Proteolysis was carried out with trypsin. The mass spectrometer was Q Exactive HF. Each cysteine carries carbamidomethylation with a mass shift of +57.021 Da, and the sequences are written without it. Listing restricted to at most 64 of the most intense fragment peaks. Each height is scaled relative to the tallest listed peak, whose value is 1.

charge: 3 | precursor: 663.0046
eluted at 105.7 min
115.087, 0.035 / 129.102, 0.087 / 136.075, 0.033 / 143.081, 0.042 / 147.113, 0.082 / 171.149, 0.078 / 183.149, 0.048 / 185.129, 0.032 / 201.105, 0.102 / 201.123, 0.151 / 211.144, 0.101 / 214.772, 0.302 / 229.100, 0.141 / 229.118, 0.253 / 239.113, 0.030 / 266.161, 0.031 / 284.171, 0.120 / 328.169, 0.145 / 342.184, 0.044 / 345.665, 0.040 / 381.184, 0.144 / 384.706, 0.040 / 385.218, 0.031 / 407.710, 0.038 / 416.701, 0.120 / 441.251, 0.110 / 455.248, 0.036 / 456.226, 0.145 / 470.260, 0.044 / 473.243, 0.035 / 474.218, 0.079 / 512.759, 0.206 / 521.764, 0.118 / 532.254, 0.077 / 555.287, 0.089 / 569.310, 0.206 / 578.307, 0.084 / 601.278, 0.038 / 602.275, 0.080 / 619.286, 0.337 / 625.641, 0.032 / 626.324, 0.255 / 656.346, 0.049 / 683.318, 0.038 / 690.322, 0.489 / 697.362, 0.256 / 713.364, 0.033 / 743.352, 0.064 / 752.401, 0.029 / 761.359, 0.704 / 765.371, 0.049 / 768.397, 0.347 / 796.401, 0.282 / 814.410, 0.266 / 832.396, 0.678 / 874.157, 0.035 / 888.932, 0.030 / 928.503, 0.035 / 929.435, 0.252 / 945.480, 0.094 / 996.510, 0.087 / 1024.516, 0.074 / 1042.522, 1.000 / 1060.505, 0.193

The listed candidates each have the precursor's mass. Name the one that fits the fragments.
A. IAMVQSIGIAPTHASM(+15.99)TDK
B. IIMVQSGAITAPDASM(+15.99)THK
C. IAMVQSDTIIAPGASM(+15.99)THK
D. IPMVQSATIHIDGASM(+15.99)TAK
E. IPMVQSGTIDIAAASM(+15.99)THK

E; IPMVQSGTIDIAAASM(+15.99)THK.

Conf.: highly likely, 95%
Also possible: PIMVQSGTIDIAAASM(+15.99)THK (less likely, 5%)
Peaks accounted for, taking the likeliest candidate: 147.11 y1 | 284.17 y2 | 385.22 y3 | 532.25 y4 | 619.29 y5 | 690.32 y6 | 345.67 y6(2+) | 761.36 y7 | 381.18 y7(2+) | 832.40 y8 | 416.70 y8(2+) | 945.48 y9 | 473.24 y9(2+) | 1060.51 y10 | 888.93 y17(2+) | 211.14 b2 | 342.18 b3 | 441.25 b4 | 569.31 b5 | 656.35 b6 | 713.36 b7 | 814.41 b8 | 1042.52 b10 | 129.10 y1-H2O | 266.16 y2-H2O | 555.29 y5-CH4SO | 601.28 y5-H2O | 626.32 y6-CH4SO | 697.36 y7-CH4SO | 743.35 y7-H2O | 768.40 y8-CH4SO | 384.71 y8-CH4SO(2+) | 996.51 y10-CH4SO | 765.37 y15-NH3(2+) | 796.40 b8-H2O | 1024.52 b10-H2O | 183.15 a2 | 115.09 int. AA-CO | 143.08 int. AA | 185.13 int. IA | 201.11 int. PM-CO | 201.12 int. ID-CO | 229.10 int. PM | 229.12 int. ID | 239.11 int. TH | 328.17 int. PMV | 456.23 int. PMVQ